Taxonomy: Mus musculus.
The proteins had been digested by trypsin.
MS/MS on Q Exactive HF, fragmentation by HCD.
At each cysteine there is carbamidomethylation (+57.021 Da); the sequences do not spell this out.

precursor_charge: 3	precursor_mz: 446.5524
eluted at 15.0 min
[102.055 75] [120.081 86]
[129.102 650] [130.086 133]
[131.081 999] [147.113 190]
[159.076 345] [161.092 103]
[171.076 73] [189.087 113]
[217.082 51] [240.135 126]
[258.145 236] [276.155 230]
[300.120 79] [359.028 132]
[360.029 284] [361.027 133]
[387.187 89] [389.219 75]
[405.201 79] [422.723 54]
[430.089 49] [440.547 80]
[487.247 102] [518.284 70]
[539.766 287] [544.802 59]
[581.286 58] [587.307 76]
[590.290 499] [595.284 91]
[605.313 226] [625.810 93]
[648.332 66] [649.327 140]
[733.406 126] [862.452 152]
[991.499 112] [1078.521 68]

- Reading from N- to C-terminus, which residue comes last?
  That is lysine (K).

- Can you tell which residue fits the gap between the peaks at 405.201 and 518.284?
  The observed gap, 113.083, agrees with the residue mass of leucine or isoleucine (L/I), 113.084.

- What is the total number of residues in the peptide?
  Residues: 12.

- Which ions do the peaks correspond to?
  147.113 y1 +K
276.155 y2 +E
405.201 y3 +E
518.284 y4 +L
605.313 y5 +S
733.406 y6 +K
862.452 y7 +E
991.499 y8 +E
1078.521 y9 +S
539.766 y9 2+
590.290 y10 2+ +T
625.810 y11 2+ +A
159.076 b2 +SA
129.102 y1-H2O
130.086 y1-NH3
258.145 y2-H2O
387.187 y3-H2O
587.307 y5-H2O
422.723 y7-H2O 2+
487.247 y8-H2O 2+
581.286 y10-H2O 2+
131.081 a2
440.547 precursor-H2O 3+
161.092 internal TS-CO
171.076 internal TS-H2O
189.087 internal TS
217.082 internal SE
102.055 Imm-E

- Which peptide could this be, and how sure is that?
  SATSEEKSLEEK (very strong)

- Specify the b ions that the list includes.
  b2.

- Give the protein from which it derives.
  Titin (Ttn, A2ASS6), residues 34327 to 34338.

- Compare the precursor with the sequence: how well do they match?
  With a calculated m/z of 446.5525, the error comes to -0.3 ppm.

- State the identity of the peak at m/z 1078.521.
  At m/z 1078.521 the ion is y9, which denotes the last 9 residues (SEEKSLEEK), charge 1+.